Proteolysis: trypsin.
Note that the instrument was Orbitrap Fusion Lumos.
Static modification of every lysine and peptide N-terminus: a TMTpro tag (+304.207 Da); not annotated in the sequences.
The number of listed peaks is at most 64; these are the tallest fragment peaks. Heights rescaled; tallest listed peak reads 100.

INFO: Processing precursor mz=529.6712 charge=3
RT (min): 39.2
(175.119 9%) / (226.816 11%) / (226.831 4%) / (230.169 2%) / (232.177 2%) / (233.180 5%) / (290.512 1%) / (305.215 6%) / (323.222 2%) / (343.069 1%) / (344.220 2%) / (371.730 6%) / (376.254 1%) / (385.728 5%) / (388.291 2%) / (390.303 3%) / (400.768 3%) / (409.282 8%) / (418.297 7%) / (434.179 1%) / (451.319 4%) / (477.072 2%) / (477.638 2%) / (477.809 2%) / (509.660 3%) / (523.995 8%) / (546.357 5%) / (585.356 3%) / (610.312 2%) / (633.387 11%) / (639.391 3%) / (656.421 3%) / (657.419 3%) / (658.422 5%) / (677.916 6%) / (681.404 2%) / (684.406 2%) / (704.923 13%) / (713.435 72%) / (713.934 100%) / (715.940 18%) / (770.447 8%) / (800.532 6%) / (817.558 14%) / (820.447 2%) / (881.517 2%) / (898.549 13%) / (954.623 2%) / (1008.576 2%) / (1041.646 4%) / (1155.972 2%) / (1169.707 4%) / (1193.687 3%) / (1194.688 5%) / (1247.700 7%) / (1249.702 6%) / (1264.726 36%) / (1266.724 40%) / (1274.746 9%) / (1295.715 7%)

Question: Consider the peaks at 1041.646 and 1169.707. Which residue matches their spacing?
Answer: The gap comes to 128.061. The residue that fits is glutamine (Q), residue mass 128.059.

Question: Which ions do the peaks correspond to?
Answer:
* 175.119 = y_1 +R
* 817.558 = y_4 +PLK
* 409.282 = y_4(2+)
* 954.623 = y_5 +H
* 477.809 = y_5(2+)
* 1041.646 = y_6 +S
* 1169.707 = y_7 +Q
* 585.356 = y_7(2+)
* 418.297 = b_1 +L
* 546.357 = b_2 +Q
* 633.387 = b_3 +S
* 770.447 = b_4 +H
* 385.728 = b_4(2+)
* 800.532 = y_4-17
* 400.768 = y_4-17(2+)
* 390.303 = a_1
* 523.995 = precursor-17(3+)
* 305.215 = intact tag

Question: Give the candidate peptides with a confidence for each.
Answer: LQSHPLKR [very strong]

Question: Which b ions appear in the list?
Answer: b1, b2, b3 and b4.

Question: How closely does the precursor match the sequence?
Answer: That is an error of +0.3 ppm, since the calculated m/z is 529.6711.